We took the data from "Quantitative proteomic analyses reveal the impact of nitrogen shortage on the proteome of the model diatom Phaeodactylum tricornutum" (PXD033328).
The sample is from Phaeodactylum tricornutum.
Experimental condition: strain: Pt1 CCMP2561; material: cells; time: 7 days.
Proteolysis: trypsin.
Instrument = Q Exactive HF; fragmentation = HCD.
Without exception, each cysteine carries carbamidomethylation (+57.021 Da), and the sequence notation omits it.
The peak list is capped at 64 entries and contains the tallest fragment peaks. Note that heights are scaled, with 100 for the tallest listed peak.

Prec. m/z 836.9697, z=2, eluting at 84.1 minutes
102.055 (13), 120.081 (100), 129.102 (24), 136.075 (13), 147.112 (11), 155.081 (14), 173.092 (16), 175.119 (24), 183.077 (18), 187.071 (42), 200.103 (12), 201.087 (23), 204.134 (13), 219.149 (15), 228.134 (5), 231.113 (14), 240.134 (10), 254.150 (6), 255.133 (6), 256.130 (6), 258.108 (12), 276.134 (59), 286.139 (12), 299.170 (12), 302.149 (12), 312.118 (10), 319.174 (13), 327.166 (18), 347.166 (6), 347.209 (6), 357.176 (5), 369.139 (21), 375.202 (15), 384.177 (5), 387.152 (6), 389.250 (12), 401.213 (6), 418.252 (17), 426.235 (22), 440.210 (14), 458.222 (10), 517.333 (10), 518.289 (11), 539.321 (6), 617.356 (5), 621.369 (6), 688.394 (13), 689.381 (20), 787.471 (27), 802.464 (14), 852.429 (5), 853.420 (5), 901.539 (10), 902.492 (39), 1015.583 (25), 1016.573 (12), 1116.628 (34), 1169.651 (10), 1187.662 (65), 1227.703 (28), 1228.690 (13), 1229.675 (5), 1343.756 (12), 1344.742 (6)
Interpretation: GAFVAPSAAVIGDVTIGK (prob. 0.99)
Chemical formula: C76H125N19O23 | Calculated monoisotopic mass: 1671.9196 Da | Intensity explained: 33% | Backbone bonds with an ion: 8 of 17 | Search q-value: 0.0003 | Protein: Uncharacterized protein (PTTT1_LOCUS38386, A0A8J9X683) | Protein positions: 9-26 | Species: Phaeodactylum tricornutum | Neutral mass: 1671.925 Da
Ion assignments:
120.08  F immonium
129.10  y1-H2O
147.11  y1
204.13  y2
256.13  int APS
276.13  b3
286.14  int IGD
327.17  int APSA
347.21  a4
375.20  b4
426.24  int PSAAV
517.33  y5
539.32  int PSAAVI
689.38  y7
802.46  y8
901.54  y9
Probable co-eluting peptide: EAEGVATIDVAVETLR (2+), giving y1 175.12, b2 201.09, b4 387.15, y3 389.25, y4 518.29, y5 617.36, y6 688.39, y8 902.49, y9 1015.58, y10 1116.63, y11 1187.66, y13 1343.76